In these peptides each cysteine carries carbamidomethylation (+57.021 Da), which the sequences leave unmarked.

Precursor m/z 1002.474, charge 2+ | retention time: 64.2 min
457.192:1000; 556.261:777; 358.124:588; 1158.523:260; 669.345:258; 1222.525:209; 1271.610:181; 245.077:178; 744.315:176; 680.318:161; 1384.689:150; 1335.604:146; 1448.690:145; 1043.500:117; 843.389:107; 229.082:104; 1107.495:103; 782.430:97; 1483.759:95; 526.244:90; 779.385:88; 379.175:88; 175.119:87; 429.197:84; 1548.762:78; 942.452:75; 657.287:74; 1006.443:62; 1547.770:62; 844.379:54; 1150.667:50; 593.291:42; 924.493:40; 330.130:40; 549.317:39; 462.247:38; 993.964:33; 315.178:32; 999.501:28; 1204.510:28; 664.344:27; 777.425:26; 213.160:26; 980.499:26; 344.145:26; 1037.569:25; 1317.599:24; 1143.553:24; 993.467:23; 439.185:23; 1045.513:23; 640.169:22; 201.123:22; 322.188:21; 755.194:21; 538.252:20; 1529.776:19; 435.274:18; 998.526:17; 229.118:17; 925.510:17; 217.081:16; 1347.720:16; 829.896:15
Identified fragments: [(457.192, "b4"), (556.261, "b5"), (358.124, "b3"), (1158.523, "y10-CH4SO"), (669.345, "b6"), (1222.525, "y10"), (1271.610, "y11-CH4SO"), (245.077, "internal DE"), (744.315, "y6"), (680.318, "y6-CH4SO"), (1384.689, "y12-CH4SO"), (1335.604, "y11"), (1448.690, "y12"), (1043.500, "y9-CH4SO"), (843.389, "y7"), (229.082, "b2"), (1107.495, "y9"), (782.430, "b7"), (1483.759, "y13-CH4SO"), (526.244, "y4"), (779.385, "y7-CH4SO"), (379.175, "y3"), (175.119, "y1"), (429.197, "a4"), (1548.762, "y13 M+1"), (942.452, "y8-CH4SO"), (657.287, "y5"), (1006.443, "y8"), (1547.770, "y13"), (593.291, "y5-CH4SO"), (330.130, "a3"), (462.247, "y4-CH4SO"), (993.964, "precursor-NH3(2+)"), (315.178, "y3-CH4SO"), (1204.510, "y10-H2O"), (213.160, "internal VL"), (980.499, "b9-H2O"), (344.145, "internal DEV"), (1317.599, "y11-H2O"), (1143.553, "b10-H2O"), (993.467, "precursor-H2O(2+)"), (439.185, "b4-H2O"), (201.123, "internal EV-CO"), (538.252, "b5-H2O"), (229.118, "internal EV"), (217.081, "internal DT")]
Candidate: (ac)-ADEVVLLDTYVSMFGM(ox)R (prob. 99%)
Chemical formula: C88H138N20O29S2 | Theoretical neutral mass: 2002.9380 Da | Explained intensity: 93% | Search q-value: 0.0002 | Precursor neutral mass: 2002.933 Da | Residues whose order the peaks leave open: A1-D2, G15-M16

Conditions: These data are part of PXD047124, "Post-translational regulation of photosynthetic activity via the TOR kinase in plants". Organism(s): Nicotiana benthamiana. Sample conditions: material: leaf; treatment: biotin labelling; time: 30 min; extract: streptavidin enrichment of biotinylated proteins. Proteolysis was carried out with trypsin. Peptides were fragmented with HCD and the spectra were recorded on Q Exactive.